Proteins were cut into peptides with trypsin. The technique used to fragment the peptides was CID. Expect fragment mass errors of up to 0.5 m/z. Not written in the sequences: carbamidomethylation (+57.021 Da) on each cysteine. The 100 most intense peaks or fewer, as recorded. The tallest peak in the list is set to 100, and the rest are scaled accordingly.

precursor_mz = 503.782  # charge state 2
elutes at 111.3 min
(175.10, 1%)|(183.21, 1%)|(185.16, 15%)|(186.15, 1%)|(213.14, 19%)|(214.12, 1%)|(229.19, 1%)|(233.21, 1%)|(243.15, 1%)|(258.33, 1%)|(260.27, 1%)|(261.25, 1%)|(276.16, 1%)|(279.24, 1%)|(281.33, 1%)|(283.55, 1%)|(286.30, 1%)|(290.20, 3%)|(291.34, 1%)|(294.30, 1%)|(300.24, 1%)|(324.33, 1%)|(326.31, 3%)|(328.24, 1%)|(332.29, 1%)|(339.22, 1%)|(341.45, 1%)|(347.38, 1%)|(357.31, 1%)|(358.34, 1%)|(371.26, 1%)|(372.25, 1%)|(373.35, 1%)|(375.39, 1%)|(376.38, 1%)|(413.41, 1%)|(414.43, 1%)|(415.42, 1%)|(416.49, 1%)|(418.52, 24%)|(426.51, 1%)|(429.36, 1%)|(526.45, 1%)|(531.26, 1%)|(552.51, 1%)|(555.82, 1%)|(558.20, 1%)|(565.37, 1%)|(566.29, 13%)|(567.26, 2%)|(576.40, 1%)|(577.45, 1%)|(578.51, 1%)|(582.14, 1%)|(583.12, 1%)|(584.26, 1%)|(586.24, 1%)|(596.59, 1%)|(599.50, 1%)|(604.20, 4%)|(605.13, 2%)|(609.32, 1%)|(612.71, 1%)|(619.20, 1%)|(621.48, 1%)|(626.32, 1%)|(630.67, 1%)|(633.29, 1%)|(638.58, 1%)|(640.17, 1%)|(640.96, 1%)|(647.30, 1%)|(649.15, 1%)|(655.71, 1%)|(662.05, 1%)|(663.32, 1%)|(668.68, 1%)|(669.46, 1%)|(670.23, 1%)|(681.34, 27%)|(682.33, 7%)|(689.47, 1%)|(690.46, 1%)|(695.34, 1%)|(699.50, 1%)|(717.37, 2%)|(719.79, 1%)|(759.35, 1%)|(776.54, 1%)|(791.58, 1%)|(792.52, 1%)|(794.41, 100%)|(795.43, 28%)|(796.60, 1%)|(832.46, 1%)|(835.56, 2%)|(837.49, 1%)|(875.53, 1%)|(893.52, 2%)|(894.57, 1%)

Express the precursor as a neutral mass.
1005.549 Da, which is the difference m/z − 1.00728 multiplied by 2.

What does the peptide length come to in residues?
Length: 8 residues.

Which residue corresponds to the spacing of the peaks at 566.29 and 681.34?
A residue mass of 115.03, that of aspartate (D), matches the observed gap of 115.05.

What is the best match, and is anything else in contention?
LVLDYLDR (0.99)

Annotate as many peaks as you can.
a2 (185.16) | b2 (213.14) | y2 (290.20) | b3 (326.31) | y4 (566.29) | y4+i (567.26) | b5 (604.20) | b5+i (605.13) | y5 (681.34) | y5+i (682.33) | y6 (794.41) | y6+i (795.43) | y7 (893.52) | y7+i (894.57)

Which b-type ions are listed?
b2, b3 and b5.

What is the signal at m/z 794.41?
m/z 794.41 corresponds to y6, i.e. the last 6 residues (LDYLDR), charge 1+.

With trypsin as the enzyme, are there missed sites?
No site was missed.

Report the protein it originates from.
Phosphoenolpyruvate synthase (B9G79_03615, A0A1Z3N5G4, Bdellovibrio bacteriovorus), residues 593 to 600.